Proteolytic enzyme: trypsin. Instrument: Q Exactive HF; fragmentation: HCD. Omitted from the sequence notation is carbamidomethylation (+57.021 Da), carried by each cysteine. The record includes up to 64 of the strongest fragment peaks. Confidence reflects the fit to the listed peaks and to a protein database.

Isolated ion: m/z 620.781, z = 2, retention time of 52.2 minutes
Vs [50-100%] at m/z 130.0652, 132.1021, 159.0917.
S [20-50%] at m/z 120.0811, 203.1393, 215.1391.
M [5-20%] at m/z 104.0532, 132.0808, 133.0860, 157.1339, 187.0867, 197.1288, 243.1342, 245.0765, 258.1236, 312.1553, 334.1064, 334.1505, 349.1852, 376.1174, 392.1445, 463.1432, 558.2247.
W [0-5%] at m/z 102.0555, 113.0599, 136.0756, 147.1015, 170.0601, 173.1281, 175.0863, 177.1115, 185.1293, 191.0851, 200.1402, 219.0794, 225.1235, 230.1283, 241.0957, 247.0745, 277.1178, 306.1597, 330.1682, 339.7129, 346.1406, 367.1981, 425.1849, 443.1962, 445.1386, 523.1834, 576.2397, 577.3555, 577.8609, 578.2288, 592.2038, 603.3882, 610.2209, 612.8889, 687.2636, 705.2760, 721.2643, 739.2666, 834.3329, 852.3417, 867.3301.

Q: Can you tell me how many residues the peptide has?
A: A total of 10 residues.

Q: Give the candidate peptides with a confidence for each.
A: ELSMDEFWAL, probability 99%

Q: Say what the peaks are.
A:
102.06 → a1
104.05 → immonium M
120.08 → immonium F
132.10 → y1
159.09 → immonium W
185.13 → y2-H2O
191.09 → int(SM-CO)
203.14 → y2
215.14 → a2
219.08 → int(SM)
225.12 → b2-H2O
230.13 → int(WA-CO)
243.13 → b2
245.08 → int(DE)
247.07 → int(MD)
258.12 → int(WA)
277.12 → int(EF)
312.16 → b3-H2O
330.17 → b3
334.11 → int(SMD)
376.12 → int(MDE)
392.14 → int(DEF)
443.20 → b4-H2O
523.18 → int(MDEF)
558.22 → b5-H2O
576.24 → b5
578.23 → int(DEFW)
687.26 → b6-H2O
705.28 → b6
834.33 → b7-H2O
852.34 → b7

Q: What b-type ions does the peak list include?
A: b2, b3, b5, b6 and b7.

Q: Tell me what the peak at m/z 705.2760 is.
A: The ion b6 accounts for m/z 705.2760: the first 6 residues (ELSMDE), charge 1+.